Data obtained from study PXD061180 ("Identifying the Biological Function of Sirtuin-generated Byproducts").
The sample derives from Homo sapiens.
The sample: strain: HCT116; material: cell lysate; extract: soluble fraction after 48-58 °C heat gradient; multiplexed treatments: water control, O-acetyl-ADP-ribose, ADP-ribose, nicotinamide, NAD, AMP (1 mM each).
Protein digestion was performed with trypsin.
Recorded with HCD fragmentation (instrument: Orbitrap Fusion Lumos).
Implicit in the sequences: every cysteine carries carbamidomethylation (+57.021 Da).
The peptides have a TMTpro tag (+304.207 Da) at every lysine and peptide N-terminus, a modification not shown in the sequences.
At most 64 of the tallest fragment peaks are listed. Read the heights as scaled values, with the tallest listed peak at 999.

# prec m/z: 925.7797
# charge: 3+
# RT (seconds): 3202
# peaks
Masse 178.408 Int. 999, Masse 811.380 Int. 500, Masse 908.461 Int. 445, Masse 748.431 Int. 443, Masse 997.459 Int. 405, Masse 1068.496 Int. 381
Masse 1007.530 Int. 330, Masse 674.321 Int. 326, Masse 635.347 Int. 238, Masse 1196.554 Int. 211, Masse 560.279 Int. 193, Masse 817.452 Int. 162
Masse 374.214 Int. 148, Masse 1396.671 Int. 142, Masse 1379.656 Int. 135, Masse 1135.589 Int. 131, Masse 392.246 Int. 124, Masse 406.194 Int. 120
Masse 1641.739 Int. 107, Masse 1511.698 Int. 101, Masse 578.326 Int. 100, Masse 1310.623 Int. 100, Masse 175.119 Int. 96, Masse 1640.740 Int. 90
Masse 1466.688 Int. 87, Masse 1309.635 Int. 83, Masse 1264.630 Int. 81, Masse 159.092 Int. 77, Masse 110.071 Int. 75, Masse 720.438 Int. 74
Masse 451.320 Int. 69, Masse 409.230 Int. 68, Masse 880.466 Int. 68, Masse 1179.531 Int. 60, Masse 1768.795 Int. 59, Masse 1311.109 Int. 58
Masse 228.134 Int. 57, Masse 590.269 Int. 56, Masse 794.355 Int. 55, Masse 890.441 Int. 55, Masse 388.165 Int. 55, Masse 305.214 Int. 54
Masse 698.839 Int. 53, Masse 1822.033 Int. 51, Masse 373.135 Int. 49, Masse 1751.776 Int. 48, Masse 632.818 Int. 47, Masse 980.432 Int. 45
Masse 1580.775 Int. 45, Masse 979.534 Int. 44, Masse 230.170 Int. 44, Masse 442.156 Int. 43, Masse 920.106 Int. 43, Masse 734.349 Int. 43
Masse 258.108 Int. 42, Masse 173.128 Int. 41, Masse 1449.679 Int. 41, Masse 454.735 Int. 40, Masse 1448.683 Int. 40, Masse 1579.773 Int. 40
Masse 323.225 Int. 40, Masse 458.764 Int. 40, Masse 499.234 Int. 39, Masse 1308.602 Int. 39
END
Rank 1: SWGLCVQEDSLQAWHNGEAQR
Conf.: confident, 99%
PTMs: only the fixed ones; Molecular formula: C113[13C]7H180N34[15N]2O38S; Explained intensity: 76%; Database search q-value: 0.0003; Protein's organism: Homo sapiens; Cleavage: one end was not made by the enzyme
Assignments: 110.071 [immonium H] | 159.092 [immonium W] | 175.119 [y1] | 228.134 [internal VQ] | 258.108 [internal QE] | 305.214 [whole tag] | 373.135 [internal QED] | 374.214 [y3] | 388.165 [internal CVQ] | 392.246 [b1] | 406.194 [y7 2+] | 499.234 [y8 2+] | 560.279 [y5] | 578.326 [b2] | 590.269 [y10-NH3 2+] | 635.347 [b3] | 674.321 [y6] | 698.839 [y12 2+] | 720.438 [a4] | 748.431 [b4] | 794.355 [y7-NH3] | 811.380 [y7] | 880.466 [a5] | 908.461 [b5] | 920.106 [precursor-NH3 3+] | 979.534 [a6] | 980.432 [y8-NH3] | 997.459 [y8] | 1007.530 [b6] | 1068.496 [y9] | 1135.589 [b7] | 1179.531 [y10-NH3] | 1196.554 [y10] | 1264.630 [b8] | 1309.635 [y11] | 1379.656 [b9] | 1396.671 [y12] | 1448.683 [b10-H2O] | 1449.679 [b10-H2O isotope] | 1466.688 [b10] | 1511.698 [y13] | 1579.773 [b11] | 1580.775 [b11 isotope] | 1640.740 [y14] | 1641.739 [y14 isotope] | 1751.776 [y15-NH3] | 1768.795 [y15]